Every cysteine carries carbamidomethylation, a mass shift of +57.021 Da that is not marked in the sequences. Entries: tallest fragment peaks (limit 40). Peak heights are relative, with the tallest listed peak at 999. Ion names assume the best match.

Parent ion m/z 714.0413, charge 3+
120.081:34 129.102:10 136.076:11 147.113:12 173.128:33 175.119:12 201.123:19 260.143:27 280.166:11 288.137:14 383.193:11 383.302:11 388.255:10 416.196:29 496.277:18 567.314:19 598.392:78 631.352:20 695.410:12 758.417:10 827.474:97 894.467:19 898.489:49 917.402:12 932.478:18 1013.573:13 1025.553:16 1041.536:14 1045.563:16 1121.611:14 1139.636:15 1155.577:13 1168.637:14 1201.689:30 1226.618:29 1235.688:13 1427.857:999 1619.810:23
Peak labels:
| m/z | ion |
|---|---|
| 175.119 | y1 |
| 631.352 | y7 |
| 827.474 | y9 |
| 1013.573 | y11 |
| 917.402 | b9 |
Best candidate: [Carbamyl]-GMEVIDTGAPISVPVGGATLGR
Chance of being right: 0.30
Not ruled out: other (prob. 0.70)

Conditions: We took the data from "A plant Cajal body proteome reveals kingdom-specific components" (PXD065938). Organism of origin: Nicotiana benthamiana. Peptides were generated by digestion with trypsin. Charge deconvolution was applied to those fragments whose charge was readable.